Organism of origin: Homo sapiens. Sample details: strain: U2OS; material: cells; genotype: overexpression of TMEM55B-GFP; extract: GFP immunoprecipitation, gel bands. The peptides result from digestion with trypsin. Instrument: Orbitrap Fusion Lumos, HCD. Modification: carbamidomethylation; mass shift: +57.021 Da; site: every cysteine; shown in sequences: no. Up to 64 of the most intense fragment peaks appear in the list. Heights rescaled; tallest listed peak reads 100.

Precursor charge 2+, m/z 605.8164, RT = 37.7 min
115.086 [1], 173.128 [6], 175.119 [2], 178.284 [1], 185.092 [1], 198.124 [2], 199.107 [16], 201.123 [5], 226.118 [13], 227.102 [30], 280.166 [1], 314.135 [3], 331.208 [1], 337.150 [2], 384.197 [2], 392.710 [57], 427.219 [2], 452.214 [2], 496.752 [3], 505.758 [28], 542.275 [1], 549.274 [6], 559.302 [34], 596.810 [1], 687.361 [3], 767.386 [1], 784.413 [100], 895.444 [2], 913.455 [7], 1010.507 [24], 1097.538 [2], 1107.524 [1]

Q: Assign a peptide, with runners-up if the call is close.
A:
1. LSPEPQPMGVR: 99%

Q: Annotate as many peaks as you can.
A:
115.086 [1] ?, 173.128 [6] a2, 175.119 [2] y1, 178.284 [1] ?, 185.092 [1] SP internal, 198.124 [2] PQ-CO internal, 199.107 [16] PE-CO internal, 201.123 [5] b2, 226.118 [13] PQ internal, 227.102 [30] PE internal, 280.166 [1] b3-H2O, 314.135 [3] SPE internal, 331.208 [1] y3, 337.150 [2] ?, 384.197 [2] y7-NH3++, 392.710 [57] y7++, 427.219 [2] b4, 452.214 [2] PEPQ internal, 496.752 [3] y9-H2O++, 505.758 [28] y9++, 542.275 [1] y5-NH3, 549.274 [6] y10++, 559.302 [34] y5, 596.810 [1] precursor-H2O++, 687.361 [3] y6, 767.386 [1] y7-NH3, 784.413 [100] y7, 895.444 [2] y8-H2O, 913.455 [7] y8, 1010.507 [24] y9, 1097.538 [2] y10, 1107.524 [1] ?

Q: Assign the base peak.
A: m/z: 784.413 | Ion: y7 | Description: the last 7 residues (PQPMGVR), charge 1+

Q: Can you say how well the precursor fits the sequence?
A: The m/z calculates to 605.8161, so the error is +0.5 ppm.

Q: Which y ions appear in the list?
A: y1, y3, y5, y6, y7, y8, y9 and y10.